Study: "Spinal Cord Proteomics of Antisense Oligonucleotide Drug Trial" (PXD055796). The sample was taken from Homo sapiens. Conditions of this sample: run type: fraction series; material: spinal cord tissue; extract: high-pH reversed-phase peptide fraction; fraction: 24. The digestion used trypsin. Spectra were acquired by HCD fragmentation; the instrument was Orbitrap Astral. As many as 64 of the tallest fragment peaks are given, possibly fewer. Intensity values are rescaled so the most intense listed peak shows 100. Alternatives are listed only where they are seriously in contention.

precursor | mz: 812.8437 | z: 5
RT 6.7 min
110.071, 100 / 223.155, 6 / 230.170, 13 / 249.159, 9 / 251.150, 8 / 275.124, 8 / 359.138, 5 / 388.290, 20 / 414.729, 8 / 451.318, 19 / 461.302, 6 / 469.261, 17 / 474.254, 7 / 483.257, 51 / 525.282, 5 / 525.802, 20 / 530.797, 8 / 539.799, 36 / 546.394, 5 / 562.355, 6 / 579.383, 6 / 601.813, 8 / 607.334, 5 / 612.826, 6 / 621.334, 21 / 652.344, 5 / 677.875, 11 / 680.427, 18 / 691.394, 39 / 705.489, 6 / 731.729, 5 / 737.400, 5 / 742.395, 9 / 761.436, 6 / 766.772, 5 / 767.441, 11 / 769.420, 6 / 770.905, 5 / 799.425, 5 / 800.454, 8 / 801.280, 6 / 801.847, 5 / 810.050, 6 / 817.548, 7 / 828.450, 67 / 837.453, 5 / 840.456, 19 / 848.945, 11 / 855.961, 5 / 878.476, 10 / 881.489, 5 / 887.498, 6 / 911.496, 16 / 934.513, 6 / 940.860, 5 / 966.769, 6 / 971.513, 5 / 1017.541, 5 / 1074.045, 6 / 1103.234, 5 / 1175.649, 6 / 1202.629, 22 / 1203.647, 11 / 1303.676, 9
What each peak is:
y1 +K[TMTpro]	451.318
y2 +Q	579.383
y3 +T	680.427
y4 +C[Carbamidomethyl]	840.456
y5 +A	911.496
y8 +PGH	1202.629
y8^2	601.813
y9 +T	1303.676
y9^2	652.344
y14^3	731.729
y15^3 +L	769.420
b4	691.394
b5 +H	828.450
b5^2	414.729
b6^2 +H	483.257
b7^2 +I	539.799
b8^2 +Y	621.334
b9^2 +L	677.875
b10^2 +E	742.395
b11^2 +G	770.905
b14^2 +TLL	934.513
b15^3 +K[TMTpro]	767.441
y2-17	562.355
b6-18^2	474.254
b7-18^2	530.797
a5	800.454
HI-28 internal	223.155
HI internal	251.150
HH internal	275.124
PNM[Oxidation] internal	359.138
LK[TMTpro] internal	546.394
Imm-H	110.071
Assignment: [TMTpro]-ALSDHHIYLEGTLLK[TMTpro]PNM[Oxidation]VTPGHAC[Carbamidomethyl]TQK[TMTpro] - near certain, 99%
Error: -0.8 ppm
Matched intensity: 70%
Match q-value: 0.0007
Protein: Fructose-bisphosphate aldolase A (ALDOA, P04075)
Protein positions: 216-243
Organism: Homo sapiens